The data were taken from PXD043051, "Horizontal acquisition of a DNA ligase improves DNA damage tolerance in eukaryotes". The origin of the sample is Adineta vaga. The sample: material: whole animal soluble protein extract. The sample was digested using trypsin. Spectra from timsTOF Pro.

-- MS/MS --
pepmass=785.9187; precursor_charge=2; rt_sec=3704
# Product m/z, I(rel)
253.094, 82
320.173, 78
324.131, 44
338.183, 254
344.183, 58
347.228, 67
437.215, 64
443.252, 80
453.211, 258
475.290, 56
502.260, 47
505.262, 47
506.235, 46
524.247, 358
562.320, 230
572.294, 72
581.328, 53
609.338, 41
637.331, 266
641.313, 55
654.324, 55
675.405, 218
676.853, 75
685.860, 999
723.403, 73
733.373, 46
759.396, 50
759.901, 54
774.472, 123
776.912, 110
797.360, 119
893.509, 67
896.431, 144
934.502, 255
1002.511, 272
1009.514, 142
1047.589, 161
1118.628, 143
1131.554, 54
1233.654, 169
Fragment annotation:
ion	m/z
internal HD	253.09
b3-H2O+	320.17
internal HDA	324.13
b3+	338.18
y3+	347.23
internal IHDA	437.22
b4+	453.21
y4+	475.29
b9++	505.26
b5-H2O+	506.24
b5+	524.25
y5+	562.32
a6+	609.34
b6+	637.33
b12-H2O++	654.32
y6+	675.41
y12-H2O++	676.85
y12++	685.86
y7+	774.47
precursor-H2O++	776.91
b7+	797.36
b8+	896.43
y8+	934.50
b9+	1009.51
y9+	1047.59
y10+	1118.63
y11+	1233.65
Candidate: SIHDALC[Carbamidomethyl]VLSQTVK [almost certain]
Modifications: carbamidomethylation on C7; Monoisotopic mass: 1569.8185 Da; Precursor error: +2.8 ppm; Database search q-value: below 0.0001; Observed mass: 1569.823 Da; Residues the ladder does not order: S1-I2, T12-K14